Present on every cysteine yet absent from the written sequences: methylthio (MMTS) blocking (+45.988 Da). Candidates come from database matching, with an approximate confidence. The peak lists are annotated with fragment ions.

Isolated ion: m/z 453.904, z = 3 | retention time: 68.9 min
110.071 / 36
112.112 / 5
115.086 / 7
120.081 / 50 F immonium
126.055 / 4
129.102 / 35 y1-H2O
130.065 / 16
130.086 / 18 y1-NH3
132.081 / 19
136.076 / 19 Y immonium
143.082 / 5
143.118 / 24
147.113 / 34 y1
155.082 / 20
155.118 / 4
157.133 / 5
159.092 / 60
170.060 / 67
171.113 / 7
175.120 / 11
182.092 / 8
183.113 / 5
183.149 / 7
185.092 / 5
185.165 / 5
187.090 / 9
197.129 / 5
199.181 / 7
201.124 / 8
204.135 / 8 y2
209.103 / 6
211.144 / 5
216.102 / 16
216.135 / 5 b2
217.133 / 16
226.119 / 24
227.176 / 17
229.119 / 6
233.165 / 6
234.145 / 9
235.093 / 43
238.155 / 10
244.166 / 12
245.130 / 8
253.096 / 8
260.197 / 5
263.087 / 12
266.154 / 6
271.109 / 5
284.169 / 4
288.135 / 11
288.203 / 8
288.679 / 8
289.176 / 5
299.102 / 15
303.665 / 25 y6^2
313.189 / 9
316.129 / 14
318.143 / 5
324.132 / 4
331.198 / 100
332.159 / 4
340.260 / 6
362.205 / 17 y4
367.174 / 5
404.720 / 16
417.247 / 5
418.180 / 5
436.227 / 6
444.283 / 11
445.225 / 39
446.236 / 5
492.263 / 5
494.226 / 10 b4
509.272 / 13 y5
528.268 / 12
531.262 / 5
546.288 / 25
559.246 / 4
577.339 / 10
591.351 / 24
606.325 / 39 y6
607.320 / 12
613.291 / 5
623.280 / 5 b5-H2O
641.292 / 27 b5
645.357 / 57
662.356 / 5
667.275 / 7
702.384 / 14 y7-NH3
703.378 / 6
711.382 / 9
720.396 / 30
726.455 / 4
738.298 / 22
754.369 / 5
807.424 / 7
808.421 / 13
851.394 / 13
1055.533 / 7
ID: KSDYFLPFSAGK
Probability correct: 50%
Close rivals: KSDYFIPFSAGK (50%)
The I/L forms fit the peaks equally well.
Neutral mass: 1358.690 Da
Another precursor seems to contribute: WEFIPSK (2+), giving y2 234.145, b2 316.129, y3 331.198, y4 444.283, y5 591.351, y6 720.396

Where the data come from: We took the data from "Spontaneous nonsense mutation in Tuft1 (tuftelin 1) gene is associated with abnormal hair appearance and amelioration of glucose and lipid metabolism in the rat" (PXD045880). The sample was obtained from Rattus norvegicus. Sample conditions: strain: BXH6 recombinant inbred; material: liver; genotype: Tuft1 nonsense mutant. Cleaved with trypsin. The peptide ions were fragmented by HCD; the mass spectrometer was Orbitrap Exploris 480.